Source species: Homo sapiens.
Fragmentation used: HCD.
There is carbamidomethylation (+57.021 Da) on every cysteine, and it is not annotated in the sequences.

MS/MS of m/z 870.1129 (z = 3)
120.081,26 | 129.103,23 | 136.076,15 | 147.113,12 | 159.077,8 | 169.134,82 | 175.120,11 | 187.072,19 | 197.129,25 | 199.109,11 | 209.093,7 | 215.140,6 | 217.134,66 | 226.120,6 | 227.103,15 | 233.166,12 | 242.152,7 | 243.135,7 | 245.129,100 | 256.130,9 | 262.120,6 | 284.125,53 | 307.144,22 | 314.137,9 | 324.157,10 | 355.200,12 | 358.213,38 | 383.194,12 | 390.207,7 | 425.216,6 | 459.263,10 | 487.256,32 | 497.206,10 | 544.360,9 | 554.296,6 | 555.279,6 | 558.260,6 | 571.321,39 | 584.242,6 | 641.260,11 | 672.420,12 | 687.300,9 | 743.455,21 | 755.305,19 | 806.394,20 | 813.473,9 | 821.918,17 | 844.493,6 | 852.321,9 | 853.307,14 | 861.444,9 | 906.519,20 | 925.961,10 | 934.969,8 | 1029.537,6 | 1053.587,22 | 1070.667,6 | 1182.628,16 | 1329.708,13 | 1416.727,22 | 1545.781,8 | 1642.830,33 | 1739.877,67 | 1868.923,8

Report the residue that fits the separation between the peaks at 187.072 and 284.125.
Gap of 97.053 observed, consistent with residue mass 97.053 for proline (P).

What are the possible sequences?
GEPVPFIEPPESFEFYAQQLRK [high]

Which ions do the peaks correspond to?
* 147.11 = y1 +K
* 544.36 = y4 +QLR
* 672.42 = y5 +Q
* 743.46 = y6 +A
* 906.52 = y7 +Y
* 1053.59 = y8 +F
* 1182.63 = y9 +E
* 1329.71 = y10 +F
* 1416.73 = y11 +S
* 1545.78 = y12 +E
* 1642.83 = y13 +P
* 821.92 = y13 2+
* 1739.88 = y14 +P
* 1868.92 = y15 +E
* 934.97 = y15 2+
* 187.07 = b2 +GE
* 284.13 = b3 +P
* 383.19 = b4 +V
* 129.10 = y1-H2O
* 861.44 = y14-H2O 2+
* 925.96 = y15-H2O 2+
* 159.08 = a2
* 256.13 = a3
* 355.20 = a4
* 314.14 = internal-PES
* 324.16 = internal-EPP
* 358.21 = internal-PFI
* 390.21 = internal-FIE
* 487.26 = internal-PFIE
* 558.26 = internal-PPESF
* 687.30 = internal-PPESFE
* 120.08 = immonium F
* 136.08 = immonium Y

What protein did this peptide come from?
Leucine-rich PPR motif-containing protein, mitochondrial (LRPPRC, P42704), residues 1367 to 1388.

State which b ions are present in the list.
b2, b3 and b4.